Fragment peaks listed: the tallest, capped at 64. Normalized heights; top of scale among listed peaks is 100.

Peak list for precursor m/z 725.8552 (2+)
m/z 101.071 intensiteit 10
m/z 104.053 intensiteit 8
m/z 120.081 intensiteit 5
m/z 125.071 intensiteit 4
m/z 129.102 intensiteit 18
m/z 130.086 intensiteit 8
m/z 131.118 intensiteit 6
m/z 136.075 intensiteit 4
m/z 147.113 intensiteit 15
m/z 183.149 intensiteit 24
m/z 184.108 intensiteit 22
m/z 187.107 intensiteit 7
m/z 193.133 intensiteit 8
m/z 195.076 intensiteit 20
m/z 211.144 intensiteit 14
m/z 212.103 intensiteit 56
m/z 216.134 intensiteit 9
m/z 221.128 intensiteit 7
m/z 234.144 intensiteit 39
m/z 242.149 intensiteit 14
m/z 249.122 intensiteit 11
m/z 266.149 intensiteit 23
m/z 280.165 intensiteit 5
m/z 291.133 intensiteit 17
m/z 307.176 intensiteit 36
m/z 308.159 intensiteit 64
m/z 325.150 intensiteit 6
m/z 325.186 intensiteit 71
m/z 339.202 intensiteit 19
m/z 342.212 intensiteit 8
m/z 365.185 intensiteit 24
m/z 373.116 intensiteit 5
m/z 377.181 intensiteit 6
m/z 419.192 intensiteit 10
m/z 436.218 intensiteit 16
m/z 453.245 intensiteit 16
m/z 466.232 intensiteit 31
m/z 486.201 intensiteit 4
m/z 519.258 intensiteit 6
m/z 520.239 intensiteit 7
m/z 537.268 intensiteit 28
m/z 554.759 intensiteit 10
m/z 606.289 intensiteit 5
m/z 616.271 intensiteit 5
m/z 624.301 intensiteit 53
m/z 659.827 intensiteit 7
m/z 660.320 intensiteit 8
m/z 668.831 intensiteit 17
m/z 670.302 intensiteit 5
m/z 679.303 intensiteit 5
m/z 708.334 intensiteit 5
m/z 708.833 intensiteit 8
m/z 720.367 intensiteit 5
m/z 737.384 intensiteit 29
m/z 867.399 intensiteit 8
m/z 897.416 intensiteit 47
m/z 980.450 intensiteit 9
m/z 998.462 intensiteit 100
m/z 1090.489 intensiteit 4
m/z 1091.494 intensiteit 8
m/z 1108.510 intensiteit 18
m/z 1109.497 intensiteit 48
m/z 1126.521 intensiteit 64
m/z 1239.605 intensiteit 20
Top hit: NPLQTC(+57.02)LSATMSK - very high, 99%
Modifications: carbamidomethylation on C6
Theoretical neutral mass: 1449.6956 Da
Error: +0.2 ppm
Bonds covered: 12 of 12
Source protein: IQ domain-containing protein N (IQCN, Q9H0B3)
Peak identities:
m/z 101.071 intensiteit 10 = Q immonium
m/z 104.053 intensiteit 8 = M immonium
m/z 120.081 intensiteit 5 = ?
m/z 125.071 intensiteit 4 = ?
m/z 129.102 intensiteit 18 = y1-H2O
m/z 130.086 intensiteit 8 = y1-NH3
m/z 131.118 intensiteit 6 = ?
m/z 136.075 intensiteit 4 = ?
m/z 147.113 intensiteit 15 = y1
m/z 183.149 intensiteit 24 = PL-CO internal
m/z 184.108 intensiteit 22 = a2
m/z 187.107 intensiteit 7 = ?
m/z 193.133 intensiteit 8 = ?
m/z 195.076 intensiteit 20 = b2-NH3
m/z 211.144 intensiteit 14 = PL internal
m/z 212.103 intensiteit 56 = b2
m/z 216.134 intensiteit 9 = y2-H2O
m/z 221.128 intensiteit 7 = ?
m/z 234.144 intensiteit 39 = y2
m/z 242.149 intensiteit 14 = LQ internal
m/z 249.122 intensiteit 11 = ?
m/z 266.149 intensiteit 23 = ?
m/z 280.165 intensiteit 5 = ?
m/z 291.133 intensiteit 17 = ?
m/z 307.176 intensiteit 36 = b3-H2O
m/z 308.159 intensiteit 64 = b3-NH3
m/z 325.150 intensiteit 6 = ?
m/z 325.186 intensiteit 71 = b3
m/z 339.202 intensiteit 19 = PLQ internal
m/z 342.212 intensiteit 8 = ?
m/z 365.185 intensiteit 24 = y3
m/z 373.116 intensiteit 5 = ?
m/z 377.181 intensiteit 6 = ?
m/z 419.192 intensiteit 10 = ?
m/z 436.218 intensiteit 16 = b4-NH3
m/z 453.245 intensiteit 16 = b4
m/z 466.232 intensiteit 31 = y4
m/z 486.201 intensiteit 4 = ?
m/z 519.258 intensiteit 6 = y5-H2O
m/z 520.239 intensiteit 7 = y5-NH3
m/z 537.268 intensiteit 28 = y5
m/z 554.759 intensiteit 10 = y10-H2O 2+
m/z 606.289 intensiteit 5 = y6-H2O
m/z 616.271 intensiteit 5 = ?
m/z 624.301 intensiteit 53 = y6
m/z 659.827 intensiteit 7 = y12-H2O 2+
m/z 660.320 intensiteit 8 = y12-NH3 2+
m/z 668.831 intensiteit 17 = y12 2+
m/z 670.302 intensiteit 5 = ?
m/z 679.303 intensiteit 5 = ?
m/z 708.334 intensiteit 5 = ?
m/z 708.833 intensiteit 8 = ?
m/z 720.367 intensiteit 5 = ?
m/z 737.384 intensiteit 29 = y7
m/z 867.399 intensiteit 8 = ?
m/z 897.416 intensiteit 47 = y8
m/z 980.450 intensiteit 9 = y9-H2O
m/z 998.462 intensiteit 100 = y9
m/z 1090.489 intensiteit 4 = ?
m/z 1091.494 intensiteit 8 = ?
m/z 1108.510 intensiteit 18 = y10-H2O
m/z 1109.497 intensiteit 48 = y10-NH3
m/z 1126.521 intensiteit 64 = y10
m/z 1239.605 intensiteit 20 = y11

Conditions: Sample from Homo sapiens. Conditions of this sample: material: ejaculated spermatozoa. Proteins were cut into peptides with trypsin. Ions fragmented via HCD.